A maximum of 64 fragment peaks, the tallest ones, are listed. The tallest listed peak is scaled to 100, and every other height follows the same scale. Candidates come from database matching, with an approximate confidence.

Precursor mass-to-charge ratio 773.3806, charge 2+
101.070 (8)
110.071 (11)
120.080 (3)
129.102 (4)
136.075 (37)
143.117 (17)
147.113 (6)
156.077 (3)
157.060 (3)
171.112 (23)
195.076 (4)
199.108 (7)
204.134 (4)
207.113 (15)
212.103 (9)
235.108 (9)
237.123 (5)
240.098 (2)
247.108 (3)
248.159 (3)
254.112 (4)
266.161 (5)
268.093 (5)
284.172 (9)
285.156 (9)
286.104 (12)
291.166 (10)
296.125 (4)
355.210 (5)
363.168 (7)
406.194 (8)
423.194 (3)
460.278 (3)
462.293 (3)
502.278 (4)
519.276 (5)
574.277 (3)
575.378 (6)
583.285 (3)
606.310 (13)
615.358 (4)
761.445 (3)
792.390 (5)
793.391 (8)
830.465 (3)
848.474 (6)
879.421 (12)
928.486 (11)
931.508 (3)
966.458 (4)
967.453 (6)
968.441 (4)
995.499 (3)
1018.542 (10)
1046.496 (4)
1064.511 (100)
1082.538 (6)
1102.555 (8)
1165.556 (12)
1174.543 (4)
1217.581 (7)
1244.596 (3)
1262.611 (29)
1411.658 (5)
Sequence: AVNPTPSSWSLDSGK
Probability: 0.99
PTMs: none
Formula: C67H104N18O24
Calculated mass: 1544.7471 Da
Error: -0.3 ppm
Matched intensity: 21%
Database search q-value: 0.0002
Organism: Homo sapiens
Residues the ladder does not order: A1-V2, P4-P6
Annotated peaks:
- 129.102: y1-H2O
- 143.117: a2
- 147.113: y1
- 171.112: b2
- 204.134: y2
- 285.156: b3
- 291.166: y3
- 406.194: y4
- 519.276: y5
- 606.310: y6
- 792.390: y7
- 879.421: y8
- 966.458: y9

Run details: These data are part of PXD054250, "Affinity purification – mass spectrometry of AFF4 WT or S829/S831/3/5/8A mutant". The material is from Homo sapiens. Sample conditions: strain: HEK293T; material: cells; treatment: insulin; dose: 100 nM; time: 30 min; extract: anti-FLAG immunoprecipitation. The peptides come from proteins digested with trypsin. MS/MS acquired on Orbitrap Fusion Lumos. Where isotope peaks gave a fragment's charge, it was converted to its singly charged m/z.